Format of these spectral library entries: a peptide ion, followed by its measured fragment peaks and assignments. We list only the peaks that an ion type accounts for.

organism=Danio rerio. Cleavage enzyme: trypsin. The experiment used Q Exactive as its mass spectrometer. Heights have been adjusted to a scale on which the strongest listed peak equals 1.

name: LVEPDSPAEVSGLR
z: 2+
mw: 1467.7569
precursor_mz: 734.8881
mz: [185.165, 1127.571, 828.457, 915.492, 213.160, 175.119, 213.087, 531.326, 564.290, 660.361, 432.257, 1030.518, 201.124, 185.092, 1256.600, 414.732, 102.055, 513.312, 300.119, 187.108, 458.245, 731.406, 229.119, 171.113, 342.202]
int: [1.00, 0.99, 0.92, 0.85, 0.73, 0.55, 0.28, 0.28, 0.25, 0.23, 0.23, 0.22, 0.20, 0.20, 0.19, 0.19, 0.17, 0.17, 0.16, 0.16, 0.14, 0.14, 0.12, 0.12, 0.12]
ion: ["a2", "y11", "y8", "y9", "b2", "y1", "internal PD", "y5", "y11^2", "y6", "y4", "y10", "internal VE-CO", "internal SP", "y12", "y8^2", "imm(E)", "y5-H2O", "internal PDS", "internal VS", "y9^2", "y7", "internal VE", "internal GL", "b3"]
Conf.: confident

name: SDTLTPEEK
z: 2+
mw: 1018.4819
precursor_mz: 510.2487
mz: [502.250, 86.097, 129.102, 603.297, 203.066, 147.112, 74.061, 84.081, 276.153, 175.071, 286.103, 304.113, 258.144, 130.086, 84.045, 102.055, 356.144, 716.384, 387.187, 400.214, 302.149]
int: [1.00, 0.75, 0.69, 0.69, 0.58, 0.53, 0.51, 0.46, 0.40, 0.36, 0.32, 0.30, 0.29, 0.27, 0.27, 0.21, 0.18, 0.18, 0.13, 0.12, 0.09]
ion: ["y4", "imm(L/I)", "y1-H2O", "y5", "b2", "y1", "imm(T)", "imm(K-NH3)", "y2", "a2", "b3-H2O", "b3", "y2-H2O", "y1-NH3", "imm(E-H2O)", "imm(E)", "internal PEE", "y6", "y3-H2O", "y7-H2O^2", "y5^2"]
Conf.: confident